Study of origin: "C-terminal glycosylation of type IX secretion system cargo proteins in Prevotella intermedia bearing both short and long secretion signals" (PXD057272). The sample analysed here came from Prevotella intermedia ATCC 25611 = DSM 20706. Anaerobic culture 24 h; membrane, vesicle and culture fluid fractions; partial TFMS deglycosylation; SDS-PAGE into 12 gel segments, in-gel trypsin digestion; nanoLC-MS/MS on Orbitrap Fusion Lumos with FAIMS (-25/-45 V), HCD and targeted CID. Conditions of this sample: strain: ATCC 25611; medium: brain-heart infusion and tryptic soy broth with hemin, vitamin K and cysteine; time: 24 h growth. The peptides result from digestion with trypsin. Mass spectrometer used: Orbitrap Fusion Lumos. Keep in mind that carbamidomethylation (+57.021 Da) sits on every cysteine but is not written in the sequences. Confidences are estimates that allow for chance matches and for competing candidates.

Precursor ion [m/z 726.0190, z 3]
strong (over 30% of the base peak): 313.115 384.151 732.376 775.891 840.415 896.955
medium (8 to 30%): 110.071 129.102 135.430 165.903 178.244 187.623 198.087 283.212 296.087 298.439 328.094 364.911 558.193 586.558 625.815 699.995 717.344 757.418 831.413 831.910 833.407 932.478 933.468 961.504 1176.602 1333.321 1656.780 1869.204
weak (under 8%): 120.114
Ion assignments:
* 833.41 = y7
* 961.50 = y8 +K
* 1176.60 = y10 +SQ
* 732.38 = y13++ +STV
* 775.89 = y14++ +S
* 840.42 = y15++ +E
* 896.96 = y16++ +I
* 932.48 = y17++ +A
* 198.09 = b2 +(+26)-NG
* 313.12 = b3 +D
* 384.15 = b4 +A
* 831.41 = y15-H2O++
* 296.09 = b3-NH3
* 831.91 = y15-H2O++ isotope
Top hit: (+26)-NGDAIESSTVSQKEGKETNR (confidence 40%); alternatively other (confidence 60%)